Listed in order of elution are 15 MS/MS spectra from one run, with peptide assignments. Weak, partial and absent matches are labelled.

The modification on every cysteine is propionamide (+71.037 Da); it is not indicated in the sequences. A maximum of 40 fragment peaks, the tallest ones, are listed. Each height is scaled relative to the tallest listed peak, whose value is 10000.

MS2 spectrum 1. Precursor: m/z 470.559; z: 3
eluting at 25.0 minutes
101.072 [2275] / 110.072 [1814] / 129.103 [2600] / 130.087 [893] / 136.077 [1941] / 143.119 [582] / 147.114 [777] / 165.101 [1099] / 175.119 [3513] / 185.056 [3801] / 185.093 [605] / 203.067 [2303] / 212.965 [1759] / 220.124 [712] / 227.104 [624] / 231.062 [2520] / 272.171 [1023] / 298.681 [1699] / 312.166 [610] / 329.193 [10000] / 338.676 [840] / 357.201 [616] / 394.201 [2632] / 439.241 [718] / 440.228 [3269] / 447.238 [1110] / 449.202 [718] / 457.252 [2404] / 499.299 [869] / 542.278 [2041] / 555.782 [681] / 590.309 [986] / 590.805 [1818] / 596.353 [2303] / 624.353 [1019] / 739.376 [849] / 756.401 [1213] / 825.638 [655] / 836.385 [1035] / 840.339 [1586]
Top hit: DDPSE[-18.0106]KDALQPGR (confidence 0.45); DDPS[-18.0106]EKDALQPGR (confidence 0.40)
Localization is not certain.
Fragment annotation for the leading candidate: 101.07 [Q immonium], 165.10 [y3^2], 175.12 [y1], 185.09 [PS internal], 203.07 [a2], 231.06 [b2], 312.17 [y3-NH3], 329.19 [y3], 439.24 [y4-H2O], 440.23 [y4-NH3], 457.25 [y4], 590.31 [y11^2], 624.35 [y6-NH3], 739.38 [y7-NH3], 756.40 [y7], 840.34 [b8]

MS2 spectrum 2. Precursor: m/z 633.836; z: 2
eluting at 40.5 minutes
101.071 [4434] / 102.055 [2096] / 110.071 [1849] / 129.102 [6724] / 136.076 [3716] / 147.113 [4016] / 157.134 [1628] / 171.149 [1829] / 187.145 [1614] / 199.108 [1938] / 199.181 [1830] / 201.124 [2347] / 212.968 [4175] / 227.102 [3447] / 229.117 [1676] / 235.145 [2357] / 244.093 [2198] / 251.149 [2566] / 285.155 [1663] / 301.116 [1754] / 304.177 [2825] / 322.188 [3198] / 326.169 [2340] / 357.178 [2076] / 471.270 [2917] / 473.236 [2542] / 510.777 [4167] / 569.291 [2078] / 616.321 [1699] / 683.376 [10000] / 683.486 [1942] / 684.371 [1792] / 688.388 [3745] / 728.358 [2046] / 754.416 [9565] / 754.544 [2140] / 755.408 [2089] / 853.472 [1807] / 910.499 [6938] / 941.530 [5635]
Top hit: LDQGVAPLAGTN[-17.0265]K (confidence 0.75)
Fragment annotation: 101.07 [Q immonium], 129.10 [y1-H2O], 147.11 [y1], 201.12 [a2], 227.10 [y2-NH3], 229.12 [b2], 244.09 [DQ internal], 285.16 [y6-NH3^2], 301.12 [DQG internal], 357.18 [b3], 473.24 [y5], 510.78 [y11-H2O^2], 569.29 [y6-NH3], 683.38 [y7], 754.42 [y8], 853.47 [y9], 910.50 [y10]

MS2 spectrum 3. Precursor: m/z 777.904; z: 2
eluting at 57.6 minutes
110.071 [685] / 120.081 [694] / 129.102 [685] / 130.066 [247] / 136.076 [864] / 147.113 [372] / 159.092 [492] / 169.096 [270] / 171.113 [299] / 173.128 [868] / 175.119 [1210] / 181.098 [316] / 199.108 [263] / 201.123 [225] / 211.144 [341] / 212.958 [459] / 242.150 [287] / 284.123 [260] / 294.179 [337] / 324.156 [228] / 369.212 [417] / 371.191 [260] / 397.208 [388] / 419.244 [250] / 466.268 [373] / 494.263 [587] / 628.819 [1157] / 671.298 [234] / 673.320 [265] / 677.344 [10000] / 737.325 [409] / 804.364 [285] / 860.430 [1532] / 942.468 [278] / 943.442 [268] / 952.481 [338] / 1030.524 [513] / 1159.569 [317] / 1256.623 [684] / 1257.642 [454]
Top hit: SIPPEGLPQSELMR picked at isotope +1 (confidence 0.99)
Fragment annotation: 171.11 [GL internal], 173.13 [a2], 175.12 [y1], 201.12 [b2], 211.14 [IP internal], 284.12 [PEG internal], 324.16 [PPE internal], 397.21 [PEGL internal], 419.24 [y3], 494.26 [PPEGL internal], 628.82 [y11^2], 677.34 [y12^2], 860.43 [y7], 1030.52 [y9], 1159.57 [y10], 1256.62 [y11]

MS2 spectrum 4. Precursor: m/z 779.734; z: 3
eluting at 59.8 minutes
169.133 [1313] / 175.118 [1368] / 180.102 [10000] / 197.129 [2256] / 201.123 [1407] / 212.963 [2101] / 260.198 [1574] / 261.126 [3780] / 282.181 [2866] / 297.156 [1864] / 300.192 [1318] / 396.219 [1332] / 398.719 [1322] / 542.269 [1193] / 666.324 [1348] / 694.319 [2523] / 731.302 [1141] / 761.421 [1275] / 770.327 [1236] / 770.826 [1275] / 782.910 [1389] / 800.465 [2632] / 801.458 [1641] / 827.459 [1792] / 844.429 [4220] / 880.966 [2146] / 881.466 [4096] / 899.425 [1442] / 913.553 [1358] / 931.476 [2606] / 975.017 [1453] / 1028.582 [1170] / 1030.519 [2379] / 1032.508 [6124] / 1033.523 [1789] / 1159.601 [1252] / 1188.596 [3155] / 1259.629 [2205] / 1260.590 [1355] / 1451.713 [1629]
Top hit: LM[+15.9949]QSTPVIDGHNDLPW[+15.9949]QLLK (confidence 0.60); LM[+15.9949]QSTPVIDGHNDLP[+15.9949]WQLLK (confidence 0.10)
Localization is not certain.
Fragment annotation for the leading candidate: 197.13 [b2-CH4SO], 260.20 [y2], 261.13 [b2], 782.91 [y13^2], 800.47 [y6], 880.97 [y15^2], 881.47 [y15^2 13C], 913.55 [y7], 931.48 [y16^2], 975.02 [y17^2], 1028.58 [y8], 1030.52 [b18-H2O^2], 1451.71 [y12]

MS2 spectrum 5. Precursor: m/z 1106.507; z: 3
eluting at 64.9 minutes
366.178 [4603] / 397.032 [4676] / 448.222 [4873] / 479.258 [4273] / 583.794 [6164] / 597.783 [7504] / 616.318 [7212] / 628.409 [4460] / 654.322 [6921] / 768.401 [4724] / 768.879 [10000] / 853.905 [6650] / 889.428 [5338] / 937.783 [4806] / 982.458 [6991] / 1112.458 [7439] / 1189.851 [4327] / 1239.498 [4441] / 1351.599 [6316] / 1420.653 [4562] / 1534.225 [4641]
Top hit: HIDIHPENTHILDGNAADLQ[+0.9840]AECDAFEEK (confidence 0.60); HIDIHPENTHILDGNAADLQAECDAFEEK picked at isotope +1 (confidence 0.30)
The extra dalton could be deamidation or an isotope peak.
Fragment annotation for the leading candidate: 366.18 [b3], 479.26 [b4], 597.78 [b10^2], 616.32 [b5], 654.32 [b11^2], 853.91 [b15^2], 889.43 [b16^2], 982.46 [b18^2], 1112.46 [y9], 1351.60 [y24^2]

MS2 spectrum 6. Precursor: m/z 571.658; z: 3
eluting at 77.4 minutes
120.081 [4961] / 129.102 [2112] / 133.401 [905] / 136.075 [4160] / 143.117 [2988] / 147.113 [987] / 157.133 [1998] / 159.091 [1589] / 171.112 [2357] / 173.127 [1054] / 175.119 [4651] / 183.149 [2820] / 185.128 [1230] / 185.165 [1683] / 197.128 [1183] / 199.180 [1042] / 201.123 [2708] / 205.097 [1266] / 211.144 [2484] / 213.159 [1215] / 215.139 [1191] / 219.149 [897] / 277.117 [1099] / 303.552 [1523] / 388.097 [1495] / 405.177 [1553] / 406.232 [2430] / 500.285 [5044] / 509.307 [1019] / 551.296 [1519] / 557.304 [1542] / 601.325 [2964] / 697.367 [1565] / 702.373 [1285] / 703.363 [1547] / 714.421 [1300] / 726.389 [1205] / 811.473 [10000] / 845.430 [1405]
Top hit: VLAGFESVVPLTPVER (confidence 0.90)
Fragment annotation: 120.08 [F immonium], 157.13 [LA-CO internal], 175.12 [y1], 183.15 [PL-CO internal], 185.13 [LA internal], 185.17 [a2], 197.13 [VP internal], 205.10 [GF internal], 211.14 [PL internal], 213.16 [b2], 215.14 [LT internal], 277.12 [FE internal], 405.18 [AGFE internal], 406.23 [y7^2], 500.29 [y4], 601.33 [y5], 714.42 [y6], 811.47 [y7]

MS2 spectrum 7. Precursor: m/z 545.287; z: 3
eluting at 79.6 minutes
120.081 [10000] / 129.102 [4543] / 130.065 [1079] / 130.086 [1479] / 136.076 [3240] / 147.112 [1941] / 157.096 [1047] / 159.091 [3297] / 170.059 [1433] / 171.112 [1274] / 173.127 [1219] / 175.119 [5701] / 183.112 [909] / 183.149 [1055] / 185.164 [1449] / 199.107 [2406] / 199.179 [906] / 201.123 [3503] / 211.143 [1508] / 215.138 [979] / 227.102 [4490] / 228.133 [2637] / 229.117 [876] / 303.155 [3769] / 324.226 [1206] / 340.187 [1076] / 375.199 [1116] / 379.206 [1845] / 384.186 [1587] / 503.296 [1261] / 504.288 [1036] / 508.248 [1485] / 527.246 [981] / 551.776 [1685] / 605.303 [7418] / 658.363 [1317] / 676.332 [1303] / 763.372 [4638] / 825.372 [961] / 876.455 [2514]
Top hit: GGLFGVPELSAPEGFR picked at isotope +1 (confidence 0.99)
Fragment annotation: 120.08 [F immonium], 129.10 [GV-CO internal], 157.10 [GV internal], 171.11 [GL internal], 173.13 [LS-CO internal], 175.12 [y1], 183.11 [LS-H2O internal], 199.11 [PE-CO internal], 201.12 [LS internal], 227.10 [PE internal], 228.13 [b3], 303.16 [y5^2], 340.19 [PEL internal], 375.20 [b4], 379.21 [y3], 508.25 [y4], 551.78 [y10^2], 605.30 [y5], 676.33 [y6], 763.37 [y7], 876.46 [y8]

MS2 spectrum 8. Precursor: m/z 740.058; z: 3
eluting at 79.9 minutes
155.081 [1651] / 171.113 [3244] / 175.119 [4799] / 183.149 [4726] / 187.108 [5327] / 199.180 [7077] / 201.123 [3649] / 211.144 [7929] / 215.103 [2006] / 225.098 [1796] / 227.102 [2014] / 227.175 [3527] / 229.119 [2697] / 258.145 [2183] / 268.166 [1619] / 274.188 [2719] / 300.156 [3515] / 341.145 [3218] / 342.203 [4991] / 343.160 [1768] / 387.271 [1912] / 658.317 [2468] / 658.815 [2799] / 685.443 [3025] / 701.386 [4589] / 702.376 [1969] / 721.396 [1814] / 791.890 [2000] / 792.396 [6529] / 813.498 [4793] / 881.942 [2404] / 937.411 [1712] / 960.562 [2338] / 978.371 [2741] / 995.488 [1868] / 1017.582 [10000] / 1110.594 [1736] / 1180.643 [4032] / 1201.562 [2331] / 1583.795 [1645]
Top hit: ILDLSSAFLM[+15.9949]GTHLPN[+0.9840]TIEK picked at isotope +1 (confidence 0.40); ILDLSSAFLM[+15.9949]GTHLPNTIEK picked at isotope +2 (confidence 0.20)
The extra dalton could be deamidation or an isotope peak.
Fragment annotation for the leading candidate: 199.18 [a2], 227.18 [b2], 258.15 [y2-H2O], 342.20 [b3], 702.38 [y6], 881.94 [y16^2], 960.56 [b9], 1110.59 [y10]

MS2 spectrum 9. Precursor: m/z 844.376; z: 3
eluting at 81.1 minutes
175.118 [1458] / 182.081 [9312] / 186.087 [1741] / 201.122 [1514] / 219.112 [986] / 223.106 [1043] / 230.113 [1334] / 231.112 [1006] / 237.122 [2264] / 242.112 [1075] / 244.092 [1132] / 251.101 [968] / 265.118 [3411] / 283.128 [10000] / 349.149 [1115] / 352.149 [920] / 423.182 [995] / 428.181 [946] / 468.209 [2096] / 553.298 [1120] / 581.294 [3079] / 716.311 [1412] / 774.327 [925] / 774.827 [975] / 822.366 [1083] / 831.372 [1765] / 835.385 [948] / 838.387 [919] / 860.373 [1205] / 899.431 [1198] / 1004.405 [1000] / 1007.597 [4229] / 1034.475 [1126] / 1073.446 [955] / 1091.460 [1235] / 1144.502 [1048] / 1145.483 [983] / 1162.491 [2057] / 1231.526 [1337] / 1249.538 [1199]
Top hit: GQYVHMGSSGSASTQSLFTASYTY picked at isotope +1 (confidence 0.85)
Fragment annotation: 182.08 [y1], 186.09 [b2], 201.12 [SL internal], 223.11 [SY-CO internal], 230.11 [TQ internal], 251.10 [SY internal], 265.12 [y2-H2O], 283.13 [y2], 349.15 [b3], 352.15 [SYT internal], 428.18 [y3-H2O], 716.31 [b6], 774.33 [b16-H2O^2], 774.83 [b16-NH3^2], 860.37 [b8], 1034.48 [y9-H2O], 1073.45 [b11-H2O], 1091.46 [b11], 1162.49 [b12], 1231.53 [b13-H2O]

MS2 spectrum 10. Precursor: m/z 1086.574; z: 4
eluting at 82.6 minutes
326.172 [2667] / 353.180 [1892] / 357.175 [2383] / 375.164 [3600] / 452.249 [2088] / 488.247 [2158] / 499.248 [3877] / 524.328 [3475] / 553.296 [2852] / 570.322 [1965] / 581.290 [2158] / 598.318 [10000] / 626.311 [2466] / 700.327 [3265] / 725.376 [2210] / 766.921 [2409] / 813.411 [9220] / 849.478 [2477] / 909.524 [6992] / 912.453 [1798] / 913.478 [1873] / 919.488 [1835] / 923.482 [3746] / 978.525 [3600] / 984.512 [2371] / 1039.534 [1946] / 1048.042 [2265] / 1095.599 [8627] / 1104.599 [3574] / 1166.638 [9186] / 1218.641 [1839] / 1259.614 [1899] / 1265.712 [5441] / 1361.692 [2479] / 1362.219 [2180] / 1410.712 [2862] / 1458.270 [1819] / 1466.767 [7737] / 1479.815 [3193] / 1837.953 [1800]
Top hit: AAVEQVPVEPYNIPLSQAEVIQEGSDVTLVAWGTQVHVIR picked at isotope +1 (confidence 0.90)
Fragment annotation: 326.17 [PVE internal], 353.18 [b4-H2O], 357.18 [VEQ internal], 375.16 [PYN internal], 488.25 [PYNI internal], 499.25 [b5], 524.33 [y4], 570.32 [a6], 581.29 [b6-NH3], 598.32 [b6], 626.31 [PLSQAE internal], 700.33 [PVEPYN internal], 909.52 [y8], 919.49 [y17^2], 923.48 [b9], 1039.53 [y19-NH3^2], 1048.04 [y19^2], 1095.60 [y9], 1104.60 [y20^2], 1166.64 [y10], 1218.64 [y22^2], 1265.71 [y11], 1361.69 [y25^2], 1410.71 [b13], 1458.27 [y27-NH3^2], 1466.77 [y27^2], 1479.82 [y13], 1837.95 [y17]

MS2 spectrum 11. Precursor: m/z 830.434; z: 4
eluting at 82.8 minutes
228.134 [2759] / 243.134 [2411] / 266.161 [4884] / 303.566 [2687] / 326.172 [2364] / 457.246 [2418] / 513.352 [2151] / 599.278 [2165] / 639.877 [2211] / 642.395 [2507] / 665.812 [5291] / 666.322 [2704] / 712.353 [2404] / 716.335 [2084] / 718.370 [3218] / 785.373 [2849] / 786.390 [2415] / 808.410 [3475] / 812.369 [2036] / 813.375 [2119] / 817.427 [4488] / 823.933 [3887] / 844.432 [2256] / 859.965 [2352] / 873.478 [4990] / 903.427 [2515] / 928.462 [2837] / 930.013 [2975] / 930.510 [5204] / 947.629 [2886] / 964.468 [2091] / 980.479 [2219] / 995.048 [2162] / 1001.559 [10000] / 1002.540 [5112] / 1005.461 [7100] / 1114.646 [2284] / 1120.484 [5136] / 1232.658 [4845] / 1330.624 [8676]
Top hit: HKPALLFLAHGESSTGVLQPLDGYGELCHR picked at isotope +2 (confidence 0.90)
Fragment annotation: 266.16 [b2], 326.17 [PLD internal], 665.81 [y11^2], 785.37 [y6], 786.39 [y13^2], 823.93 [b16^2], 873.48 [b17^2], 930.01 [b18^2], 930.51 [b18^2 13C], 1005.46 [y8], 1120.48 [y9], 1330.62 [y11]

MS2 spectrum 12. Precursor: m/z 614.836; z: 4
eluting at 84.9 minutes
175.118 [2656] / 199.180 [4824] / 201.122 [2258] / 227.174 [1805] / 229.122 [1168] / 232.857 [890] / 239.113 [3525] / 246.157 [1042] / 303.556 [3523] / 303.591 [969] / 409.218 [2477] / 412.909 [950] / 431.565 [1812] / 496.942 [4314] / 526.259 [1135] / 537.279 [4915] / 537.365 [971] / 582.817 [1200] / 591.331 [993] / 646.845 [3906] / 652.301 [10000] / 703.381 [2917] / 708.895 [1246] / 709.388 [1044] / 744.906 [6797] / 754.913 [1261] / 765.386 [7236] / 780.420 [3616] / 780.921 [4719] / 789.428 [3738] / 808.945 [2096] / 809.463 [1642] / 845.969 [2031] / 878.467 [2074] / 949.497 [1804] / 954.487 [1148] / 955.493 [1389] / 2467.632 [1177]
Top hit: THSLLQHHPLQLTALLDQYAR picked at isotope +1 (confidence 0.99)
Fragment annotation: 175.12 [y1], 199.18 [LL-CO internal], 201.12 [SL internal], 227.17 [LL internal], 239.11 [b2], 246.16 [y2], 409.22 [y3], 431.57 [b11^3], 537.28 [y4], 582.82 [b10^2], 646.85 [b11^2], 652.30 [y5], 703.38 [b12^2], 744.91 [b13-H2O^2], 765.39 [y6], 780.42 [b14-H2O^2], 780.92 [b14-NH3^2], 789.43 [b14^2], 845.97 [b15^2], 878.47 [y7], 949.50 [y8], 954.49 [b8], 955.49 [b8 13C]

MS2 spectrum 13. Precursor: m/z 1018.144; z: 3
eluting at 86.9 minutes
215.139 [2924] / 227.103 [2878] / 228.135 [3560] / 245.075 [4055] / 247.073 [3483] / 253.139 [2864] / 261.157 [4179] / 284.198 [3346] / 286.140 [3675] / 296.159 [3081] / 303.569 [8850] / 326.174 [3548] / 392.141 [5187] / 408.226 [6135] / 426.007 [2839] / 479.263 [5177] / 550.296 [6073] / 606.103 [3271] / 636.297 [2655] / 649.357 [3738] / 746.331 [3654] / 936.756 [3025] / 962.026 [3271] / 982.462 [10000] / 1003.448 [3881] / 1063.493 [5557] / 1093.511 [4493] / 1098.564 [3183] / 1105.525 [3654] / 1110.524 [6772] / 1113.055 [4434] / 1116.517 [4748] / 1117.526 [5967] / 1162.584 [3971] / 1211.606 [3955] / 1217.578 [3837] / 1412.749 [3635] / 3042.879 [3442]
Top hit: VGTDMLEEQITAFDEYVQSMDVAAFNK picked at isotope +1 (confidence 0.90)
Fragment annotation: 261.16 [y2], 286.14 [DVA internal], 408.23 [y3], 479.26 [y4], 550.30 [y5], 649.36 [y6], 746.33 [b7], 982.46 [y9], 1003.45 [b9], 1093.51 [y10-NH3], 1110.52 [y10], 1116.52 [b10], 1117.53 [b10 13C], 1217.58 [b11]

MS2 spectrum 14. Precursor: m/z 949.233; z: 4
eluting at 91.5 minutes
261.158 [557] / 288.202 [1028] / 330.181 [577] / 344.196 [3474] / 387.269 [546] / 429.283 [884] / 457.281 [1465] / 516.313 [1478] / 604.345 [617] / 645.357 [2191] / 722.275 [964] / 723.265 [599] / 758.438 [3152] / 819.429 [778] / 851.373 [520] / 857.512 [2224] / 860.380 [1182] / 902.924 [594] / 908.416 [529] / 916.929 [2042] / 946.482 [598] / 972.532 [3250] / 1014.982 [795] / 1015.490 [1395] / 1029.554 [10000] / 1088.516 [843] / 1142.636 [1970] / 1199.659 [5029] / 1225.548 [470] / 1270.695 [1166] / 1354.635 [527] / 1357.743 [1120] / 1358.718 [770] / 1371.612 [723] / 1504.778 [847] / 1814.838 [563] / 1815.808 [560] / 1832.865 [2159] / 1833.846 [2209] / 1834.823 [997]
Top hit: EGYENFFDKLQQYGIPVFIFSAGIGDVLEEVIR picked at isotope +1 (confidence 0.99)
Fragment annotation: 261.16 [FI internal], 288.20 [y2], 344.20 [PVF internal], 387.27 [y3], 457.28 [IPVF internal], 516.31 [y4], 604.35 [PVFIF internal], 645.36 [y5], 722.28 [b6-H2O], 723.27 [b6-NH3], 758.44 [y6], 851.37 [b14-H2O^2], 857.51 [y7], 860.38 [b14^2], 908.42 [b15-NH3^2], 916.93 [b15^2], 972.53 [y8], 1014.98 [b17^2], 1015.49 [b17^2 13C], 1029.55 [y9], 1088.52 [b18^2], 1142.64 [y10], 1199.66 [y11], 1225.55 [b10-H2O], 1270.70 [y12], 1357.74 [y13], 1371.61 [b11], 1504.78 [y14], 1814.84 [b15-H2O], 1815.81 [b15-NH3], 1832.87 [b15]

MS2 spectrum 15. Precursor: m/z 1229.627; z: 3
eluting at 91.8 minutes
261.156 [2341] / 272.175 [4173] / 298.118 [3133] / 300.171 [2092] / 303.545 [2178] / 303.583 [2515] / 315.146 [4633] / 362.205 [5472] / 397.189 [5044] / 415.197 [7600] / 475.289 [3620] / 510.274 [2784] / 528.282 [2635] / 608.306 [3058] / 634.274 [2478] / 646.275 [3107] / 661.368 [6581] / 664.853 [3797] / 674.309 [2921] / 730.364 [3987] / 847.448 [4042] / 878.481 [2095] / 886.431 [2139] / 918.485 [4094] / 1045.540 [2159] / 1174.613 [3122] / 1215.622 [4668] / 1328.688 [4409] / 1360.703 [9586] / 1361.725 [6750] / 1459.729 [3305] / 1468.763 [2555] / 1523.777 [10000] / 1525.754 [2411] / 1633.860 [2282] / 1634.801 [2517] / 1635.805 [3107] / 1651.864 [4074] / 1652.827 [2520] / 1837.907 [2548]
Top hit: EVWISDQPFLLMIYLWQYMPTLAWWLTNK picked at isotope +1 (confidence 0.98)
Fragment annotation: 261.16 [y2], 272.18 [WI-CO internal], 300.17 [WI internal], 315.15 [WQ internal], 362.21 [y3], 397.19 [b3-H2O], 415.20 [b3], 475.29 [y4], 510.27 [b4-H2O], 528.28 [b4], 661.37 [y5], 847.45 [y6], 918.49 [y7], 1328.69 [b11], 1360.70 [y11], 1459.73 [b12], 1523.78 [y12], 1634.80 [y13-NH3], 1635.81 [y13-NH3 13C], 1837.91 [y14]

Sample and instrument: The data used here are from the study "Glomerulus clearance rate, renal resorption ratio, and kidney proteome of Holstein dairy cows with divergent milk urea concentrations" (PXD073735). The specimen is from Bos taurus. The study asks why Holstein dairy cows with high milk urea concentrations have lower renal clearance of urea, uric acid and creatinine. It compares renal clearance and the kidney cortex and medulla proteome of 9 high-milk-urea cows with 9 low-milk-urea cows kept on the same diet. Cleavage enzyme: trypsin. Acquisition was done on Q Exactive HF.